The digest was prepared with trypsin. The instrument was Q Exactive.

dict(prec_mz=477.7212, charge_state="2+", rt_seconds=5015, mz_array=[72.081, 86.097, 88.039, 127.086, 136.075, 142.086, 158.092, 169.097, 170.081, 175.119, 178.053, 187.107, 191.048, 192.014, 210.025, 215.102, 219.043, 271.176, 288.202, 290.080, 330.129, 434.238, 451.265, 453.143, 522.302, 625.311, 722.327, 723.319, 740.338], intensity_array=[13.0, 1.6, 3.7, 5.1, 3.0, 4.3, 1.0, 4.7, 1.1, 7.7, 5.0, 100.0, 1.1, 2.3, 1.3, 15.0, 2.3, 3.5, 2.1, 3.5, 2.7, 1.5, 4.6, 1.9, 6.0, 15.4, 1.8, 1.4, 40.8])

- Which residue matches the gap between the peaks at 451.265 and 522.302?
  The gap is 71.037, which matches alanine (A), residue mass 71.037.

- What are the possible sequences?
  DVDCAYLR
How sure: 99%

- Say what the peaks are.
  * 72.081 = V immonium
* 86.097 = L/I immonium
* 88.039 = a1
* 136.075 = Y immonium
* 158.092 = y1-NH3
* 175.119 = y1
* 187.107 = a2
* 191.048 = int. DC-CO
* 215.102 = b2
* 219.043 = int. DC
* 271.176 = y2-NH3
* 288.202 = y2
* 290.080 = int. DCA
* 330.129 = b3
* 434.238 = y3-NH3
* 451.265 = y3
* 453.143 = int. DCAY
* 522.302 = y4
* 625.311 = y5
* 722.327 = y6-H2O
* 740.338 = y6

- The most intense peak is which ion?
  The peak at m/z 187.107 is the ion a2, which here means the first 2 residues (DV), charge 1+, minus CO.

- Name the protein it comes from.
  Keratin, type II cuticular Hb3 (KRT83, P78385, Homo sapiens), residues 219 to 226 (shared; other genes: 9).

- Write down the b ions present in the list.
  b2 and b3.